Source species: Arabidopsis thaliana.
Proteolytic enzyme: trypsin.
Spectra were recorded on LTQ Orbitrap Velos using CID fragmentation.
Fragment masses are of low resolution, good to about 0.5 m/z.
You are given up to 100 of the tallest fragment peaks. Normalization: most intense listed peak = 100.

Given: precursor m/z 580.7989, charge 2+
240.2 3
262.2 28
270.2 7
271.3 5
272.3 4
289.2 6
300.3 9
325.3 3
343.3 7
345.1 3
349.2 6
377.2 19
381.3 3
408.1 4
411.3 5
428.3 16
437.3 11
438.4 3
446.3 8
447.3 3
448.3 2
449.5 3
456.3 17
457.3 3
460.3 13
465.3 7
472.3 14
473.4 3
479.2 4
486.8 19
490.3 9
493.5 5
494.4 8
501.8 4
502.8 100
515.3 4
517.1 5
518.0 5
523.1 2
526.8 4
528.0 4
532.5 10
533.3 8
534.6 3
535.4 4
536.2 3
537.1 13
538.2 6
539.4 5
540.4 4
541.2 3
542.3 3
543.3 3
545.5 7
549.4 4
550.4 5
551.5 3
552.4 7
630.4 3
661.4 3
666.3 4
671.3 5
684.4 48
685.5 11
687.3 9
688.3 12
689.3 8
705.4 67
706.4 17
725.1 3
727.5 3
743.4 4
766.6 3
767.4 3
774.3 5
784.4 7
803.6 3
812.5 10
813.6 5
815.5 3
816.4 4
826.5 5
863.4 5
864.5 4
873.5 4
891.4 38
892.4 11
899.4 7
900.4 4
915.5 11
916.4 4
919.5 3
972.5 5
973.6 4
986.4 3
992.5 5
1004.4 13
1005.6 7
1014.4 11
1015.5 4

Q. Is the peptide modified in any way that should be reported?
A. Yes, as follows: carbamidomethylation on E4.

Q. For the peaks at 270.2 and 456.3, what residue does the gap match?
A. The separation is 186.1, consistent with glutamate (E) with carbamidomethylation at residue mass 186.1.

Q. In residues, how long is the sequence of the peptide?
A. Peptide length = 10 residues.

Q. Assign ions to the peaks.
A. 262.2 is y2, 377.2 is y3, 490.3 is y4, 705.4 is y6, 891.4 is y7, 1004.4 is y8, 502.8 is y8(2+), 270.2 is b3, 456.3 is b4, 671.3 is b6, 784.4 is b7, 899.4 is b8, 472.3 is y4-18, 687.3 is y6-18, 688.3 is y6-17, 437.3 is y7-18(2+), 767.4 is b7-17, 428.3 is a4, 457.3 is b4 isotope, 473.4 is y4-18 isotope, 706.4 is y6 isotope, 892.4 is y7 isotope, 900.4 is b8 isotope, 1005.6 is y8 isotope

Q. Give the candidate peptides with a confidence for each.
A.
  GVIE[+57.0215]QSLDSR [probable, 90%]

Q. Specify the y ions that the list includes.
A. y2, y3, y4, y6, y7 and y8.

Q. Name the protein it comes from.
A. (thale cress) hypothetical protein (AT9943_LOCUS7539, A0A7G2EAQ3), residues 151 to 160; it is shared, with other genes numbering 5.

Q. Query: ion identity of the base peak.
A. At m/z 502.8 the ion is y8(2+), which denotes the last 8 residues (IEQSLDSR), charge 2+.